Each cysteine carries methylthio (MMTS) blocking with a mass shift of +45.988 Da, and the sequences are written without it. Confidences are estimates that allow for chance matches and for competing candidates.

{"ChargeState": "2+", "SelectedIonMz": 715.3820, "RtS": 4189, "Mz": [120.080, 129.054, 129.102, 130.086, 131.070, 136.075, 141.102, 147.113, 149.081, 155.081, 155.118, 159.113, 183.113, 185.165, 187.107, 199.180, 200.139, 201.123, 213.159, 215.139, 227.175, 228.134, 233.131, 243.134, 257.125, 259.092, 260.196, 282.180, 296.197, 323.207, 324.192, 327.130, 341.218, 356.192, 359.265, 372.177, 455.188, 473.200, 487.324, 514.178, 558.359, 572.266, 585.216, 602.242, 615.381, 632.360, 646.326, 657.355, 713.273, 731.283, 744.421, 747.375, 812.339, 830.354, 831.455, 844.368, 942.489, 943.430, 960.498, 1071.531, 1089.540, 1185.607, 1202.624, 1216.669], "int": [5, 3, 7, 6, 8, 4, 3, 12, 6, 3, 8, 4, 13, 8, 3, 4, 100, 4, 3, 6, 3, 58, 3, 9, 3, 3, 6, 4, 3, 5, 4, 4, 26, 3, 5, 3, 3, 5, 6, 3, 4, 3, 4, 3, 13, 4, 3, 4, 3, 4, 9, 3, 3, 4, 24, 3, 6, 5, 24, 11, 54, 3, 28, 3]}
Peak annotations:
| m/z | ion |
|---|---|
| 147.11 | y1 +K |
| 260.20 | y2 +I |
| 359.27 | y3 +V |
| 487.32 | y4 +Q |
| 558.36 | y5 +A |
| 615.38 | y6 +G |
| 744.42 | y7 +E |
| 831.46 | y8 +S |
| 960.50 | y9 +E |
| 1089.54 | y10 +E |
| 1202.62 | y11 +I |
| 228.13 | b2 +NL |
| 341.22 | b3 +I |
| 943.43 | b9 |
| 129.10 | y1-H2O |
| 130.09 | y1-NH3 |
| 942.49 | y9-H2O |
| 1071.53 | y10-H2O |
| 1185.61 | y11-NH3 |
| 323.21 | b3-H2O |
| 324.19 | b3-NH3 |
| 200.14 | a2 |
| 185.17 | int VI-CO |
| 199.18 | int LI-CO |
| 213.16 | int VI |
| 215.14 | int IE-CO |
| 227.18 | int LI |
| 243.13 | int IE |
| 257.13 | int GAQ |
| 259.09 | int EE |
| 356.19 | int GAQV |
| 372.18 | int IEE |
Best match: NLIEESEGAQVIK
Chance of being right: 99%
Mods: none; Calculated mass: 1428.7460 Da; Intensity explained: 77%; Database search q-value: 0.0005; Protein: arginine--tRNA ligase (AXG93_3459s1170, A0A176W4C6); Protein positions: 382-394; Measured neutral mass: 1428.749 Da; Residues whose order the peaks leave open: N1-L2

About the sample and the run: Sample origin: Marchantia polymorpha. Proteins were subjected to digestion with trypsin. Mass spectrometer: Orbitrap Exploris 480. Fragmentation method: HCD.